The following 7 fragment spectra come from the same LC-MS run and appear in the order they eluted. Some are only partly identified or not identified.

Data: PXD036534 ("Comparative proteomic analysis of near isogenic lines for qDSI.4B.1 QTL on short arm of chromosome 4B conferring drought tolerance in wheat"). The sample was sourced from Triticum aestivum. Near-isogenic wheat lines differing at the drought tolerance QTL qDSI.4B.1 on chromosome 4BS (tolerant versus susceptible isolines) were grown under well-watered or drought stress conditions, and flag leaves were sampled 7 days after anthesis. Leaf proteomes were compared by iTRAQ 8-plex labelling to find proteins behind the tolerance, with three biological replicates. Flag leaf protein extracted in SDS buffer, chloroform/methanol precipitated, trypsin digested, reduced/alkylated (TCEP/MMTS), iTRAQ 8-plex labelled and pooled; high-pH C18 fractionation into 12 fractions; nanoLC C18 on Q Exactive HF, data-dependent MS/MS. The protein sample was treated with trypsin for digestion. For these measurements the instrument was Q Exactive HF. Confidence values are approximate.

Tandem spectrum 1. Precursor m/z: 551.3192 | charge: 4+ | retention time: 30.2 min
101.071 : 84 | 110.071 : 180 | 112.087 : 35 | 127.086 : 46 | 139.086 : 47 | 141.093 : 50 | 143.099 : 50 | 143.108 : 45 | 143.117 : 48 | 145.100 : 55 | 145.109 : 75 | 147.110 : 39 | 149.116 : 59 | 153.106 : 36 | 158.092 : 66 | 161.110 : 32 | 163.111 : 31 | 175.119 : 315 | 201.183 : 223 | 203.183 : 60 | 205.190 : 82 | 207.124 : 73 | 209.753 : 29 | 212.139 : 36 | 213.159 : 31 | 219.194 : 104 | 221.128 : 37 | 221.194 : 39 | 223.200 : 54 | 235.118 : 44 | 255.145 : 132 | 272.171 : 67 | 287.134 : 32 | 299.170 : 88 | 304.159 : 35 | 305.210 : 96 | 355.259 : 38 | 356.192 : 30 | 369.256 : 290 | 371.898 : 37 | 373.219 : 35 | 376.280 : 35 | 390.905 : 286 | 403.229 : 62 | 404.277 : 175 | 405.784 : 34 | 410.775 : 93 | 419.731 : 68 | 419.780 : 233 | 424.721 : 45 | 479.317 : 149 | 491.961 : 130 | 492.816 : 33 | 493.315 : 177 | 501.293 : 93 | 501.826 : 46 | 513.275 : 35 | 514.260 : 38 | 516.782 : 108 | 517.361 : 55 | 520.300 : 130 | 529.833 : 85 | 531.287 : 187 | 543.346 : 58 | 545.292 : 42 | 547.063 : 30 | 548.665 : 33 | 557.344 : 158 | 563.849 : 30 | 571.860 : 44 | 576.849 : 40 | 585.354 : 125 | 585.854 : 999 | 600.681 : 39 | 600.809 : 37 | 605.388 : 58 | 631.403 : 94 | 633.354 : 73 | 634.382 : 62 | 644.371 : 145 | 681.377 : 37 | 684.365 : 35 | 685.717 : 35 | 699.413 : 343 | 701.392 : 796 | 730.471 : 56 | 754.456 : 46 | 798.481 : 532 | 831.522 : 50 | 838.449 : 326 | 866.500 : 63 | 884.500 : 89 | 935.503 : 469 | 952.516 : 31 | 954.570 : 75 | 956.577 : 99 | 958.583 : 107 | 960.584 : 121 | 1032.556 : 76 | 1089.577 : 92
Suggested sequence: [iTRAQ8plex]-K[iTRAQ8plex]TFQGPPHGIQVER
Match confidence: 0.99
PTMs: an iTRAQ 8-plex tag on the N-terminus and an iTRAQ 8-plex tag on K1
Mass error: -2.4 ppm
Matched intensity: 55%
Neutral mass: 2201.248 Da
Ions assigned:
585.854  b5++
701.392  y6
935.503  y8
838.449  y7
175.119  y1
369.256  b1++
419.780  b2++
531.287  y4
110.071  H immonium
493.315  b3++
557.344  b4++
644.371  y5
520.300  b9+++
516.782  y9++
305.210  tag ion
410.775  b2-H2O++
501.293  b8+++
1089.577  y10
299.170  internal GIQ
101.071  Q immonium
1032.556  y9
207.124  internal PH-CO
419.731  y7++
158.092  y1-NH3
403.229  y3
634.382  b6++
235.118  internal PH
545.292  y10++
576.849  b5-H2O++
600.681  b11+++
514.260  y4-NH3
600.809  y11-NH3++
112.087  R-NH3 immonium
513.275  y4-H2O
304.159  y2
684.365  y6-NH3
287.134  y2-NH3
547.063  p-NH3++++

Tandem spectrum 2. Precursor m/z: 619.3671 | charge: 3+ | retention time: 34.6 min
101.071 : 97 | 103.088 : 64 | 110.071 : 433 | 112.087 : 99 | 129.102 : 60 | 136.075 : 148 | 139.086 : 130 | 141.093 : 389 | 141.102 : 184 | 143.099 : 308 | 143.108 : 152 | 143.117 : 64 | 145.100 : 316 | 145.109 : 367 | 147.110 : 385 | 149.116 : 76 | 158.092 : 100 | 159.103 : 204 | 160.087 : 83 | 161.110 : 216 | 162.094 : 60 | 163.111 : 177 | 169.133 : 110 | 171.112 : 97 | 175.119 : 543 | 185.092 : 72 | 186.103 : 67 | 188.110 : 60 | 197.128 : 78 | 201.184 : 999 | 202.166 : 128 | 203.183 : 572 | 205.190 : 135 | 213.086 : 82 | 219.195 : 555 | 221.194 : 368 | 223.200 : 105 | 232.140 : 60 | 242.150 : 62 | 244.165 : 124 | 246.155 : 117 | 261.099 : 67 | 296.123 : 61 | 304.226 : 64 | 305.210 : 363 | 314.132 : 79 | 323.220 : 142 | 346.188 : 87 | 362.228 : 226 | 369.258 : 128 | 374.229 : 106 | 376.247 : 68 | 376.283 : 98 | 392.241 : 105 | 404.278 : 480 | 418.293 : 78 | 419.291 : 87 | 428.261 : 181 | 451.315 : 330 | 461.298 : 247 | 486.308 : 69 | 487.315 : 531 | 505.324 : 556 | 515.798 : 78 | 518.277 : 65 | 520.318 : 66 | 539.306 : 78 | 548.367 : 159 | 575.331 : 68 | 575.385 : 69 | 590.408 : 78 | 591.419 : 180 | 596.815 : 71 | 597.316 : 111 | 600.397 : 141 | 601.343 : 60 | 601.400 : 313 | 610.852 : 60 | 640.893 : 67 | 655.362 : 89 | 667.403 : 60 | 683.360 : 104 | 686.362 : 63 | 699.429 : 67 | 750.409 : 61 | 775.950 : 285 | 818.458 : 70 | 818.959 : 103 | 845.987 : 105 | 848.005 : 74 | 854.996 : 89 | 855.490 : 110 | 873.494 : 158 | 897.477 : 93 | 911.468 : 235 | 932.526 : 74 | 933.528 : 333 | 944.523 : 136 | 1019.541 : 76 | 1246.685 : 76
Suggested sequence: [iTRAQ8plex]-SSK[iTRAQ8plex]AGLQFPVGR via the M+1 peak
Match confidence: 0.80
Not ruled out: another sequence or form (prob. 0.20)
Neutral mass: 1855.079 Da (M+1 peak)
Ions assigned:
175.119  y1
305.210  tag ion
428.261  y4
873.494  y8
944.523  y9
392.241  b1
158.092  y1-NH3
112.087  R-NH3 immonium
101.071  Q immonium
575.331  y5
640.893  b7++
520.318  b5++
686.362  y6-NH3
232.140  y2

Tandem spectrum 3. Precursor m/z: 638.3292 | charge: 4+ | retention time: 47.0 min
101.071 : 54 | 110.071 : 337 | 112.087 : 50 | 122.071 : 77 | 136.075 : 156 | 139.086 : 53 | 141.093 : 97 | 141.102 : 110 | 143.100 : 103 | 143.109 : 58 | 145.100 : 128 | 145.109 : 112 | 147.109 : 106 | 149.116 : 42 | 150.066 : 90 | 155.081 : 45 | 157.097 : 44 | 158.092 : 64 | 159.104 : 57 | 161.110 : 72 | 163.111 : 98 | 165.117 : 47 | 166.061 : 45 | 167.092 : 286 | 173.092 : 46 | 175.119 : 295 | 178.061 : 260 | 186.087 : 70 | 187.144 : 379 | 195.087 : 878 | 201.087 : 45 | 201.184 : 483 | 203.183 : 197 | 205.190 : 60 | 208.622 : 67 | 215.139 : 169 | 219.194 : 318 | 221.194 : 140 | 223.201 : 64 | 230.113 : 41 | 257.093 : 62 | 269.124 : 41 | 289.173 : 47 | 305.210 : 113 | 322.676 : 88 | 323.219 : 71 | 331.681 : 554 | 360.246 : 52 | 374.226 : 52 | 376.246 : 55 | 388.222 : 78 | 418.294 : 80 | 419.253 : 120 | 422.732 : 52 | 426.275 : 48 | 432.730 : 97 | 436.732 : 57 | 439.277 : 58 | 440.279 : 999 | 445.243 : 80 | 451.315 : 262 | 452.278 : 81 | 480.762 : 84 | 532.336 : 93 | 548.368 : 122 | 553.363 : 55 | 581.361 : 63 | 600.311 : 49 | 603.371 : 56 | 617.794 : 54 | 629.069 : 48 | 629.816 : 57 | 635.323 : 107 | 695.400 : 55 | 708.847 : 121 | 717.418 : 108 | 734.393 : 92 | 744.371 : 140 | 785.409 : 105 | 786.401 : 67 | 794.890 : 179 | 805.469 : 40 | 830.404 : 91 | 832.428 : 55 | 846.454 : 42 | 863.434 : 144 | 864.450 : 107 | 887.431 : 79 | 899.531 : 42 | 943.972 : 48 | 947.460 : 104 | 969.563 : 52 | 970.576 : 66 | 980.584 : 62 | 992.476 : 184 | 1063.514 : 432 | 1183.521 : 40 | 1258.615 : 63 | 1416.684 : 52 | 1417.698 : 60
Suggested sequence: [iTRAQ8plex]-GHYLNATAGTC[Methylthio]EEMIK[iTRAQ8plex]R via the M+2 peak
Match confidence: 0.99
PTMs: an iTRAQ 8-plex tag on the N-terminus, methylthio (MMTS) blocking on C11 and an iTRAQ 8-plex tag on K16
Matched intensity: 24%
Neutral mass: 2549.288 Da (M+2 peak)
Ions assigned:
331.681  b3++
110.071  H immonium
175.119  y1
794.890  y11++
136.075  Y immonium
744.371  y10++
708.847  y9++
305.210  tag ion
830.404  y12++
322.676  b3-H2O++
480.762  b6++
445.243  b5++
887.431  y13++
388.222  b4++
158.092  y1-NH3
1258.615  y7
980.584  y5
1417.698  y9 13C
436.732  b5-NH3++
629.816  y7++
1416.684  y9
112.087  R-NH3 immonium
943.972  y14++
426.275  y4++
230.113  internal TAG

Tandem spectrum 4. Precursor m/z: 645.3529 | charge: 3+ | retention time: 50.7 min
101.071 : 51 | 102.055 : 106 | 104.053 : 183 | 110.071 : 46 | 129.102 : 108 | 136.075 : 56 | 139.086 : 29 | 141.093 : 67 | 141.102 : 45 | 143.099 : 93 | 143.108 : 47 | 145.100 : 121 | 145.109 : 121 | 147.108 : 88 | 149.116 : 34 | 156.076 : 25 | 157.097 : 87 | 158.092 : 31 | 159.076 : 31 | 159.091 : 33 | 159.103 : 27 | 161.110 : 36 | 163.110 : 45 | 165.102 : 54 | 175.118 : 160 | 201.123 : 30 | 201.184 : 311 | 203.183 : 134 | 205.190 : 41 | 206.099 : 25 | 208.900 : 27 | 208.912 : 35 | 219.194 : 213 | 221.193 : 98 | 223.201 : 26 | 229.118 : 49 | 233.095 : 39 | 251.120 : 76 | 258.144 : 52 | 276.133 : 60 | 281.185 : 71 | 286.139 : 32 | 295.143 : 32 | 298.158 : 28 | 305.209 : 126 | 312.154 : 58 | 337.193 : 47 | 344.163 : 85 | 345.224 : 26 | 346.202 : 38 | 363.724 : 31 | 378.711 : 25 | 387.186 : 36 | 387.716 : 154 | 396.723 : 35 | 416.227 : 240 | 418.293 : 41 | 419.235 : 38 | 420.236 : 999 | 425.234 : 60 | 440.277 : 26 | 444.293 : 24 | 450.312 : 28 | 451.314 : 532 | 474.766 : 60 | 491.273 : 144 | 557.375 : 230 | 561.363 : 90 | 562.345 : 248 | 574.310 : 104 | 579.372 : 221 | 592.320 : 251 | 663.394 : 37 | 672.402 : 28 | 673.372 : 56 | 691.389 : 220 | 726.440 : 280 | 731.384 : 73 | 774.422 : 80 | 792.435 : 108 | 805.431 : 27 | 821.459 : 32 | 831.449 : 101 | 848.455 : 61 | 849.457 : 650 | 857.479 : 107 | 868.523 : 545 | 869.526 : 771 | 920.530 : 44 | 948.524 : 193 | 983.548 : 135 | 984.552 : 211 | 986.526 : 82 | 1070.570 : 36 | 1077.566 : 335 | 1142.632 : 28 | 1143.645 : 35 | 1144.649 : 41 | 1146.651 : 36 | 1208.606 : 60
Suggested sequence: [iTRAQ8plex]-N[Deamidated]ATVTGVEMFQK[iTRAQ8plex]
Match confidence: 0.99
PTMs: an iTRAQ 8-plex tag on the N-terminus, deamidation on N1 and an iTRAQ 8-plex tag on K12
Mass error: -3.7 ppm
Matched intensity: 52%
Neutral mass: 1933.037 Da
Ions assigned:
420.236  b1
849.457  b6
451.314  y1
1077.566  b8
726.440  y3
592.320  b3
562.345  y2-NH3
579.372  y2
691.389  b4
948.524  b7
104.053  M immonium
491.273  b2
305.209  tag ion
129.102  internal GV-CO
792.435  b5
857.479  y4
102.055  E immonium
574.310  b3-H2O
831.449  b6-H2O
561.363  y2-H2O
157.097  internal GV
986.526  y5
774.422  b5-H2O
1208.606  b9
276.133  internal FQ
673.372  b4-H2O
258.144  internal VTG
101.071  Q immonium
229.118  internal VE
920.530  a7
663.394  a4
387.186  internal TGVE
821.459  a6
286.139  internal GVE
363.724  y3++
159.076  internal TG
201.123  internal TV

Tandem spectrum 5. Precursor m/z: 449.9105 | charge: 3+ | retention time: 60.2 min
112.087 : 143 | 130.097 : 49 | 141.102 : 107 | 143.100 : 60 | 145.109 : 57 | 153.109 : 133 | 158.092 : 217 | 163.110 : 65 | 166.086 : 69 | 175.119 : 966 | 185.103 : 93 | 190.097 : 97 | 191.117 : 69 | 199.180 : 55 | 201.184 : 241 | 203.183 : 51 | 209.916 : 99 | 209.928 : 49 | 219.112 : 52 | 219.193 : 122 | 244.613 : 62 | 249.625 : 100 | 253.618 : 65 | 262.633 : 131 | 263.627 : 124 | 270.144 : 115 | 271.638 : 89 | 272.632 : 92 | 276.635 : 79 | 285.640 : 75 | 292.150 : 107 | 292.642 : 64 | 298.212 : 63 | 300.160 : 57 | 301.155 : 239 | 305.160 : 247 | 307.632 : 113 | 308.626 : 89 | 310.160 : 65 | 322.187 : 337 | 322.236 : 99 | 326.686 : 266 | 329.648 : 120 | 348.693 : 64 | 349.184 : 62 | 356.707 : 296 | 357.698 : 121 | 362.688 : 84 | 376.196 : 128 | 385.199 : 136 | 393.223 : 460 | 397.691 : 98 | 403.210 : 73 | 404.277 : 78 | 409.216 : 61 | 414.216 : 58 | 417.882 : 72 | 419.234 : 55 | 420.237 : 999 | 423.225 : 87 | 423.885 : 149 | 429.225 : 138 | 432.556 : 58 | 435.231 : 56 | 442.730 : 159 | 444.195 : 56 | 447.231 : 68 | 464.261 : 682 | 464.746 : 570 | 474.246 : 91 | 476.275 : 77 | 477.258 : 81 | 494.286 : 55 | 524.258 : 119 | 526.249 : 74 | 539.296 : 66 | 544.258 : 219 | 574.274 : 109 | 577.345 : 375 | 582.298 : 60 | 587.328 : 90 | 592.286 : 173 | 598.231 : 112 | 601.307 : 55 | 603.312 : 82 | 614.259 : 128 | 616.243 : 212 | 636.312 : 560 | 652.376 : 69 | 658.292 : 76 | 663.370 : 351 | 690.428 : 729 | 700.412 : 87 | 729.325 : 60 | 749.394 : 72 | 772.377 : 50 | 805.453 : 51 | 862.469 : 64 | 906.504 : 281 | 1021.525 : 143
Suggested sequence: [iTRAQ8plex]-DTDILAAFR + a sodium ion in place of a proton (+21.982 Da) (site open)
Match confidence: 0.90
Neutral mass: 1346.710 Da
Ions assigned:
420.237  b1
175.119  y1
690.428  y6
464.261  y4
464.746  y8++
393.223  y3
577.345  y5
322.187  y2
305.160  y2-NH3
158.092  y1-NH3
112.087  R-NH3 immonium
376.196  y3-NH3
658.292  b3
447.231  y4-NH3
298.212  internal ILA

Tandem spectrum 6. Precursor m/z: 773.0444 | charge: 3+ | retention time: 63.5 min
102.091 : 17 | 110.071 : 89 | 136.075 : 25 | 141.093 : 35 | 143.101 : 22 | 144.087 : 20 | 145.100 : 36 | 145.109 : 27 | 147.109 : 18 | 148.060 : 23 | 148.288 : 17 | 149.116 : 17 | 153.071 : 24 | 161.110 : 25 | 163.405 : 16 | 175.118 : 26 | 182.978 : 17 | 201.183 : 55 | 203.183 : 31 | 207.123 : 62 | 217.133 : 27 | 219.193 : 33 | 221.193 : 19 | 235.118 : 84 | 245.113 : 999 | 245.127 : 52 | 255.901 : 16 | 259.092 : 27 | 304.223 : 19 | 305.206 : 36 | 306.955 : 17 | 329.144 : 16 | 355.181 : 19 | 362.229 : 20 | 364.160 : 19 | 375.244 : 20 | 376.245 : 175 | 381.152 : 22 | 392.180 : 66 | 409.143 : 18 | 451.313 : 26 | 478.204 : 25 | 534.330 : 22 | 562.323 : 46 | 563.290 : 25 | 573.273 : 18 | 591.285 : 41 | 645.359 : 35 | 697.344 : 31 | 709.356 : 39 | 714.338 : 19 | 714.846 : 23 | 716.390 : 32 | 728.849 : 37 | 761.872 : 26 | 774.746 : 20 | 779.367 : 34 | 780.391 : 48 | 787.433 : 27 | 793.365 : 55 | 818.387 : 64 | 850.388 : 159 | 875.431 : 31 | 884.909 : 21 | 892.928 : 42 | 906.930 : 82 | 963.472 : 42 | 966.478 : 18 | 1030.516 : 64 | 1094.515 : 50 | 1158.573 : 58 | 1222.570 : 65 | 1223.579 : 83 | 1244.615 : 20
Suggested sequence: [iTRAQ8plex]-AWM[Oxidation]AAQDQPHENLIFPE
Match confidence: 0.99
PTMs: an iTRAQ 8-plex tag on the N-terminus and oxidation on M3
Mass error: -1.6 ppm
Matched intensity: 70%
Neutral mass: 2316.111 Da
Ions assigned:
245.113  y2
376.245  b1
850.388  b12++
110.071  H immonium
235.118  internal PH
1223.579  y10
906.930  b13++
392.180  y3
1222.570  b8
1030.516  b7-CH4SO
207.123  internal PH-CO
1158.573  b8-CH4SO
793.365  b11++
245.127  internal FP
1094.515  b7
780.391  b4
562.323  b2
963.472  b14++
591.285  internal PHENL
709.356  b3
728.849  b10++
645.359  b3-CH4SO
217.133  internal FP-CO
787.433  b5-CH4SO
478.204  internal DQPH
148.060  y1
534.330  a2
381.152  internal HEN
364.160  internal PHE

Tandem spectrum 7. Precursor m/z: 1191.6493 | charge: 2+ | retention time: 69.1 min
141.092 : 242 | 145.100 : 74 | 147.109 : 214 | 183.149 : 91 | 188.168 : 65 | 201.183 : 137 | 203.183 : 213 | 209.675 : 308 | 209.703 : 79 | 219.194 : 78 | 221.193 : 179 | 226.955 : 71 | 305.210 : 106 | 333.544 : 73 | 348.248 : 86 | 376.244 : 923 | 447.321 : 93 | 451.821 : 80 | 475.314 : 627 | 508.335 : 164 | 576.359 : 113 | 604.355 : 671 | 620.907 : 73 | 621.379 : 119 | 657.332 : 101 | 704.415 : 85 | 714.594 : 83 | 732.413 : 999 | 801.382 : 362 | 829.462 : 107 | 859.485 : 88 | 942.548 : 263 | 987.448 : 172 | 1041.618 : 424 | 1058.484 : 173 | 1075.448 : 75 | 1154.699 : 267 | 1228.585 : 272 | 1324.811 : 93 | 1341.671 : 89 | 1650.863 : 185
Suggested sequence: [iTRAQ8plex]-AVEQPIVIGLAADSGC[Methylthio]GK[iTRAQ8plex]
Match confidence: 0.99
PTMs: an iTRAQ 8-plex tag on the N-terminus, methylthio (MMTS) blocking on C16 and an iTRAQ 8-plex tag on K18
Mass error: -2.8 ppm
Matched intensity: 73%
Neutral mass: 2381.284 Da
Ions assigned:
732.413  b4
376.244  b1
604.355  b3
475.314  b2
1041.618  b7
801.382  y5
1228.585  y10
1154.699  b8
942.548  b6
1650.863  y14
1058.484  y8
987.448  y7
508.335  y2
576.359  a3
829.462  b5
305.210  tag ion
657.332  y3
447.321  a2
1324.811  b10
1341.671  y11
348.248  a1
704.415  a4